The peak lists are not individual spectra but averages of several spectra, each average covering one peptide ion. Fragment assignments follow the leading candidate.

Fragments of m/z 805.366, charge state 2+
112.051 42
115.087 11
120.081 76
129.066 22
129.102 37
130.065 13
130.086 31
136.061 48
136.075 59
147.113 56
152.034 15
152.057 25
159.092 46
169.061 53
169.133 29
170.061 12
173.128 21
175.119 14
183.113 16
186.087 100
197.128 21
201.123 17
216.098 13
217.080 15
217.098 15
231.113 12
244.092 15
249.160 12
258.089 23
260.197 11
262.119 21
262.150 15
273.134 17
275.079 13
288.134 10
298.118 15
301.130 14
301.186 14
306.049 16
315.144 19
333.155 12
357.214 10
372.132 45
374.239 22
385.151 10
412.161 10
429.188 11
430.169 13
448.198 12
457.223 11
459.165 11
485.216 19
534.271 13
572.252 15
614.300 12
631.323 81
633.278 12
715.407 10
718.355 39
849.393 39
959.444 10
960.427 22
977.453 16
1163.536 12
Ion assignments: 147.11 -> y1 +K | 260.20 -> y2 +L | 374.24 -> y3 +N | 534.27 -> y4 +C[Carbamidomethyl] | 631.32 -> y5 +P | 718.36 -> y6 +S | 849.39 -> y7 +M | 977.45 -> y8 +Q | 1163.54 -> y9 +W | 186.09 -> b2 +GQ | 333.16 -> b3 +F | 633.28 -> b5 +NW | 129.10 -> y1-18 | 130.09 -> y1-17 | 357.21 -> y3-17 | 614.30 -> y5-17 | 959.44 -> y8-18 | 960.43 -> y8-17 | 169.06 -> b2-17 | 315.14 -> b3-18 | 429.19 -> b4-18 | 430.17 -> b4-17 | 258.09 -> int PC[Carbamidomethyl] | 262.12 -> int FN | 273.13 -> int NW-28 | 275.08 -> int C[Carbamidomethyl]N | 301.13 -> int NW | 372.13 -> int PC[Carbamidomethyl]N | 448.20 -> int FNW | 459.17 -> int SPC[Carbamidomethyl]N | 485.22 -> int PC[Carbamidomethyl]NL | 120.08 -> Imm-F | 159.09 -> Imm-W | 170.06 -> b2-17 isotope
Leading candidate: GQFNWQMSPC[Carbamidomethyl]NLK 0.99
Mods: carbamidomethylation on C10
Calculated monoisotopic mass: 1608.7177 Da
Backbone bonds with an ion: 11 of 12
Order not shown by the fragments: G1-Q2

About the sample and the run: Sample origin: Escherichia coli. Fragmentation was carried out by HCD.